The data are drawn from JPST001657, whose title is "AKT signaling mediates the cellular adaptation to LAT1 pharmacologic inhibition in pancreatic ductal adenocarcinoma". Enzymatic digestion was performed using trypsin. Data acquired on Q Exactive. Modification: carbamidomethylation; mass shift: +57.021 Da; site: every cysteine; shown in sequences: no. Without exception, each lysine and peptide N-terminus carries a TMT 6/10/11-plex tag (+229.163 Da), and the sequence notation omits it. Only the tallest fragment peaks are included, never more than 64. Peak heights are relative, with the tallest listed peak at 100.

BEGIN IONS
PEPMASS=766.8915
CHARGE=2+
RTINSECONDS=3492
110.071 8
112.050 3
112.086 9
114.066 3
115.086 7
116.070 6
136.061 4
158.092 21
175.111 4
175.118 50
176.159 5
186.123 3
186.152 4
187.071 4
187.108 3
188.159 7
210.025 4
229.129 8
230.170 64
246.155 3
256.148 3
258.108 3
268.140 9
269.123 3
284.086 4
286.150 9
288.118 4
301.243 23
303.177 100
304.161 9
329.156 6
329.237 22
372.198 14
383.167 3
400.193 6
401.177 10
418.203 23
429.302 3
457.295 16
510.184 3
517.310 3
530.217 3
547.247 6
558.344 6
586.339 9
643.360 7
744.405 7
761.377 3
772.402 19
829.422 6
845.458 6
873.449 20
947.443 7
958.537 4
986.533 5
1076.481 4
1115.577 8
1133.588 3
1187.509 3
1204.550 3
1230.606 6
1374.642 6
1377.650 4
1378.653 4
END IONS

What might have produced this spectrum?
VQEGETIEDGAR
Confidence: 99%

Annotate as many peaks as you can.
175.118 y1, 246.155 y2, 303.177 y3, 418.203 y4, 547.247 y5, 761.377 y7, 947.443 y9, 1076.481 y10, 1204.550 y11, 329.237 b1, 457.295 b2, 586.339 b3, 643.360 b4, 772.402 b5, 873.449 b6, 986.533 b7, 1115.577 b8, 1230.606 b9, 158.092 y1-NH3, 229.129 y2-NH3, 286.150 y3-NH3, 400.193 y4-H2O, 401.177 y4-NH3, 530.217 y5-NH3, 1187.509 y11-NH3, 301.243 a1, 429.302 a2, 558.344 a3, 744.405 a5, 845.458 a6, 958.537 a7, 187.071 int(EG), 258.108 int(QE), 288.118 int(GET), 112.086 imm R-NH3, 230.170 cleaved tag